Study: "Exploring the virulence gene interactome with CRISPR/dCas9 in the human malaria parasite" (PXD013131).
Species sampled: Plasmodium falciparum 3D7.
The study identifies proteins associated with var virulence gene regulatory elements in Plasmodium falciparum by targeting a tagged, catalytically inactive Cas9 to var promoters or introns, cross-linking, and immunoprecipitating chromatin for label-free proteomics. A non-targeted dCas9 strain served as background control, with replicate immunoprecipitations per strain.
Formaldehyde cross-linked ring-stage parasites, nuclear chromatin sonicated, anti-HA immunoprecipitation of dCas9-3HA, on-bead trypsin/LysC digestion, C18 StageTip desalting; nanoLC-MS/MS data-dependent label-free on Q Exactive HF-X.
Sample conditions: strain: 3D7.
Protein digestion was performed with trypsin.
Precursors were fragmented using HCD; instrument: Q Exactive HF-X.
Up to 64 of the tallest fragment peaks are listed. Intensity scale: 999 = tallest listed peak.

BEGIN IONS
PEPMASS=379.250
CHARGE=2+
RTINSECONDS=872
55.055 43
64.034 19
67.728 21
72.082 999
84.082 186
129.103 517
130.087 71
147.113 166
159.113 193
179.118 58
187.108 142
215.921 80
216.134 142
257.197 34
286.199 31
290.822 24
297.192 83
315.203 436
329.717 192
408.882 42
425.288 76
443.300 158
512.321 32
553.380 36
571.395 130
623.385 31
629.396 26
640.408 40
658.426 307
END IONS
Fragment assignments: y1 +K (147.113) | y5 (571.395) | y5^2 (286.199) | y6 +S (658.426) | y6^2 (329.717) | b2 +VS (187.108) | b3 +K (315.203) | b4 +K (443.300) | y1-18 (129.103) | y1-17 (130.087) | b3-18 (297.192) | b4-18 (425.288) | a2 (159.113) | internal SK (216.134) | internal KK (257.197) | V immonium (72.082) | K-17 immonium (84.082)
Assignment: VSKKPAK
Confidence: firm, 99%
Other candidates: none found
Mods: none; Elemental formula: C34H64N10O9; Theoretical neutral mass: 756.4858 Da; Share of listed intensity explained: 90%; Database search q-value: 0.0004; Protein's organism: Plasmodium falciparum; Order taken from the database: P5-A6